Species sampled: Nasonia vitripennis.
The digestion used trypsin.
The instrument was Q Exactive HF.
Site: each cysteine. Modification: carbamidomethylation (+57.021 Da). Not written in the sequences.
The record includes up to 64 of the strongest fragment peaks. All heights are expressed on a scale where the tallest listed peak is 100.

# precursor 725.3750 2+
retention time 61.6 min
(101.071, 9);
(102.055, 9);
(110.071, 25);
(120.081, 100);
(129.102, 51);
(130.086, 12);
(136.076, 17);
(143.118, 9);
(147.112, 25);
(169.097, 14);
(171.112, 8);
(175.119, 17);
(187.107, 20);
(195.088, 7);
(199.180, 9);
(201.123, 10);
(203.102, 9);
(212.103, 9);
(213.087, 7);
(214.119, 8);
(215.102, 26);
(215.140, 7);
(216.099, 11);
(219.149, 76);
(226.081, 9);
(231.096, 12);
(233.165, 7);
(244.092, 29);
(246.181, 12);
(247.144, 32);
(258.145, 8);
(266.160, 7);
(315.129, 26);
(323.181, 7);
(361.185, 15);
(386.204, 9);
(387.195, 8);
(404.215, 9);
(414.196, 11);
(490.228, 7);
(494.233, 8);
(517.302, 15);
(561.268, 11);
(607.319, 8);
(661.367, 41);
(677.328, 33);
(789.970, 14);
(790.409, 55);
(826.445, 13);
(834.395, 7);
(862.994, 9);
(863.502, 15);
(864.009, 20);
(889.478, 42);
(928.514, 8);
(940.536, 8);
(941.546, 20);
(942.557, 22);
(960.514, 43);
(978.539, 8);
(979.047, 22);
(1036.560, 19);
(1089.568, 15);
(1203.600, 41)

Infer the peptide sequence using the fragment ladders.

The neutral mass is 1448.735 Da for the 2+ precursor at m/z 725.3750.

Reading the y ions from the C-terminus, with water plus a proton (19.018) as the start:
y1 147.112: +128.094 = K
y3 404.215: +257.103 = perhaps A + W, or C(+57.02) + P, or E + Q (order unknown)
y4 517.302: +113.087 = L/I
y5 677.328: +160.026 = C(+57.02)
y6 790.409: +113.081 = L/I
y7 889.478: +99.069 = V
y8 960.514: +71.036 = A
y9 1089.568: +129.054 = E
y10 1203.600: +114.032 = N
From the final y ion to the full peptide (MH+): 246.14 = perhaps F + V (order unknown)

b series, read from the N-terminus, starting from a proton (1.007):
b2 247.144: +246.137 = perhaps F + V (order unknown)
b3 361.185: +114.041 = N
b4 490.228: +129.043 = E
b5 561.268: +71.040 = A

These steps get as far as {246.137}NEAVLCL{257.103}K, leaving the gaps open. I and L are not distinguished.

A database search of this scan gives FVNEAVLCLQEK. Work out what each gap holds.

246.137 = FV (calculated 246.137)
257.103 = QE (calculated 257.101)
The whole peptide comes to 1448.733 Da, against 1448.735 measured.

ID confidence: very strong, 99%
Labelled peaks: 101.071 imm. Q, 102.055 imm. E, 120.081 imm. F, 129.102 y1-H2O, 130.086 y1-NH3, 143.118 internal AV-CO, 147.112 y1, 171.112 internal AV, 214.119 internal VN, 216.099 internal NE-CO, 219.149 a2, 226.081 internal NE-H2O, 244.092 internal NE, 247.144 b2, 258.145 y2-H2O, 315.129 internal NEA, 361.185 b3, 386.204 y3-H2O, 387.195 y6-NH3 2+, 404.215 y3, 414.196 internal VNEA, 490.228 b4, 517.302 y4, 561.268 b5, 677.328 y5, 790.409 y6, 889.478 y7, 960.514 y8, 1089.568 y9, 1203.600 y10